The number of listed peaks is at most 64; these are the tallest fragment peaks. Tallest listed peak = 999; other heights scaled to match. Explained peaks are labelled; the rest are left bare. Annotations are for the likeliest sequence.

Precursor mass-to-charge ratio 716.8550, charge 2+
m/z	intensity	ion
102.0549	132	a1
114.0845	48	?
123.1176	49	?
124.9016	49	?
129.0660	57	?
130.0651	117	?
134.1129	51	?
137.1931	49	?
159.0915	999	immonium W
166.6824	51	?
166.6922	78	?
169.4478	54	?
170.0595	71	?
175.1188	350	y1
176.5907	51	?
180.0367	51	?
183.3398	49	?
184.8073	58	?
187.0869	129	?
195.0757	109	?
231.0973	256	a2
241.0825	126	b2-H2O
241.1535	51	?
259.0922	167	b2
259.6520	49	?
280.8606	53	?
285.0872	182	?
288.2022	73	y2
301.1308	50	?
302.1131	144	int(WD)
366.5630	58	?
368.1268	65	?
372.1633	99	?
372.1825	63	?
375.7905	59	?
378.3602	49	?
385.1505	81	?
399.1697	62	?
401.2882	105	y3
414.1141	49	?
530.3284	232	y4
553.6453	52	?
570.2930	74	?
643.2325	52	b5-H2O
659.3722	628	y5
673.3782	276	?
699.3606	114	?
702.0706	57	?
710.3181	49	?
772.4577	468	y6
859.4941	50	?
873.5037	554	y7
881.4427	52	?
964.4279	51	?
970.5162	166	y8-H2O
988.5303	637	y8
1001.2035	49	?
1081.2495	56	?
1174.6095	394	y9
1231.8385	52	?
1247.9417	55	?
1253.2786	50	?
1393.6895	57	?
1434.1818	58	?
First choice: EQ[+0.9840]WDTIEELIR [99%]
PTMs: deamidation on Q2; Monoisotopic mass: 1431.6882 Da; Bond coverage: 9 of 10; Organism: Homo sapiens; Neutral mass: 1431.695 Da

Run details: Taxon: Homo sapiens. The sample: clinical group: histologically normal; time: adult; material: lung; extract: basic reversed-phase peptide fractionation; method: basic reversed-phase fractionation, LTQ Orbitrap Velos; fraction: 04. The digest was prepared with trypsin. Peptides were fragmented with HCD.